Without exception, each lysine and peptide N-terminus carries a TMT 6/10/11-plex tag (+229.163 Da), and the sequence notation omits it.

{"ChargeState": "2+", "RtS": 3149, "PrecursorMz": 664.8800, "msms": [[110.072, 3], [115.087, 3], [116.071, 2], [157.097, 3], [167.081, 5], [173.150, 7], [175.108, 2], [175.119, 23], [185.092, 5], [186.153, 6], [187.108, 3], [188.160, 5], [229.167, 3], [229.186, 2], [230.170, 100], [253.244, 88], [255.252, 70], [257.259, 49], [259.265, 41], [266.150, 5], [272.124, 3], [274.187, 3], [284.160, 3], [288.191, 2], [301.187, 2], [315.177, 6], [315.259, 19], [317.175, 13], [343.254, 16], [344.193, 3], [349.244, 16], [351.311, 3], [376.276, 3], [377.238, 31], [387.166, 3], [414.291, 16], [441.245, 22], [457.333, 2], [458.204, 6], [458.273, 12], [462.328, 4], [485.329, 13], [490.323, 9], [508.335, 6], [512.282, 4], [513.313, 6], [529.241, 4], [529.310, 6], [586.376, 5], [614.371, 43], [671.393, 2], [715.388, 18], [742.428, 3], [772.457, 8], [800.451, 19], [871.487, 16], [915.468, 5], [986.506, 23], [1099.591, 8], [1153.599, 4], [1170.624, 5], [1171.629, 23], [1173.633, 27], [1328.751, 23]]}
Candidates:
1. IAAEWAPSVR (high, 99%)
PTMs: only the fixed ones | Precursor mass error: +0.2 ppm | Bond coverage: 8 of 9 | Protein match: N-acyl-aliphatic-L-amino acid amidohydrolase (KIW84_022447, A0A9D4YEF2) | Organism: Pisum sativum | Precursor neutral mass: 1327.745 Da | Order taken from the database: P7-S8
Peak assignments:
m/z 230.17: whole tag
m/z 614.37: b4
m/z 175.12: y1
m/z 986.51: y9
m/z 1328.75: prec
m/z 441.25: y4-NH3
m/z 800.45: b5
m/z 315.26: a1
m/z 715.39: y6
m/z 871.49: b6
m/z 343.25: b1
m/z 414.29: b2
m/z 485.33: b3
m/z 458.27: y4
m/z 772.46: a5
m/z 529.31: y5
m/z 458.20: int(AAEW)
m/z 915.47: y8
m/z 586.38: a4
m/z 266.15: int(PSV-H2O)
m/z 512.28: y5-NH3
m/z 284.16: int(PSV)
m/z 344.19: y3-NH3
m/z 274.19: y2
m/z 387.17: int(AEW)
m/z 272.12: int(AAE)
m/z 457.33: a3

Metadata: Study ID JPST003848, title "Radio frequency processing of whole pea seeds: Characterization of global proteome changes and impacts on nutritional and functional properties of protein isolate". The sample was taken from Lathyrus oleraceus subsp. oleraceus. Sample conditions: material: seed protein isolate. The proteins had been digested by trypsin. MS used: Q Exactive.